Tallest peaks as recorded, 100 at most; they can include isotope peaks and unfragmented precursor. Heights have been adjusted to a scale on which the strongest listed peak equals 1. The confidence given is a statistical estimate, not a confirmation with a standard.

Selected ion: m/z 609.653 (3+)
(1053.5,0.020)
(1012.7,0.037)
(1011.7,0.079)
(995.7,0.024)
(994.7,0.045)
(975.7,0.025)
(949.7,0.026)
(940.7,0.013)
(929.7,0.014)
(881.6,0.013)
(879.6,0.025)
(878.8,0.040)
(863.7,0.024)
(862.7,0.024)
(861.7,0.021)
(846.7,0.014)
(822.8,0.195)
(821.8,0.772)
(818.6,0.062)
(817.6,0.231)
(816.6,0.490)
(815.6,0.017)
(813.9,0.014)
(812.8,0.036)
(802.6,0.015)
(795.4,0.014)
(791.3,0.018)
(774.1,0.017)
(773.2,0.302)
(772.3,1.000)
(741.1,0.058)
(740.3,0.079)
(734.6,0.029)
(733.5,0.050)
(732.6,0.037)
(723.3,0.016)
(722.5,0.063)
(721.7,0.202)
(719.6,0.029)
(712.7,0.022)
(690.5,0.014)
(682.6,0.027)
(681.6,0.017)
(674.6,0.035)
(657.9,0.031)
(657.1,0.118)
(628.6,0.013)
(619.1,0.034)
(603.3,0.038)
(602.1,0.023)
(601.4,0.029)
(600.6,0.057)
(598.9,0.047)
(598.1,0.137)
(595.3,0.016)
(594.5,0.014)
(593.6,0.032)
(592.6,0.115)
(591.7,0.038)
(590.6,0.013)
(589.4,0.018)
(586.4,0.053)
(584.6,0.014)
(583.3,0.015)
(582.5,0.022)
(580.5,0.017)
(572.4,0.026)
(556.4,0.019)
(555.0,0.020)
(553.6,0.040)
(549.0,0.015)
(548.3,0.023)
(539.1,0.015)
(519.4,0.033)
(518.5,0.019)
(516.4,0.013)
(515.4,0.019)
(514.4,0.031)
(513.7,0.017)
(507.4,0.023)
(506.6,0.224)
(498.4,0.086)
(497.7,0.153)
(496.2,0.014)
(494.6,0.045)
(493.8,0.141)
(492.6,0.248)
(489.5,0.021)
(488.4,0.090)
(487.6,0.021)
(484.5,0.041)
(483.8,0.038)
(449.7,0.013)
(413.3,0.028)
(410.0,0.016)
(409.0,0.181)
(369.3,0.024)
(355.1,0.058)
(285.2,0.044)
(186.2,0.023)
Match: ANVTEVHFLPFNPVDK
How sure: 99%
Mods: none
Monoisotopic mass: 1825.9363 Da
Matched intensity: 49%
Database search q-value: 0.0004
Measured neutral mass: 1825.937 Da
Order taken from the database: A1-N2, V6-L9, P10-F11, N12-K16
Fragment matches: 572.4 (y5); 816.6 (y7); 409.0 (y7^2); 657.1 (y11^2); 721.7 (y12^2); 772.3 (y13^2); 821.8 (y14^2); 186.2 (b2); 285.2 (b3); 506.6 (b9^2); 497.7 (b9-H2O^2 or b9-NH3^2); 817.6 (y7 M+1)

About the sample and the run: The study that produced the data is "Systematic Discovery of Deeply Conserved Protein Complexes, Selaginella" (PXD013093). Organism of origin: Selaginella moellendorffii. enzyme=trypsin. Measurements were performed with Orbitrap Fusion Lumos as the instrument. MS2 resolution: low (0.5 m/z tolerance).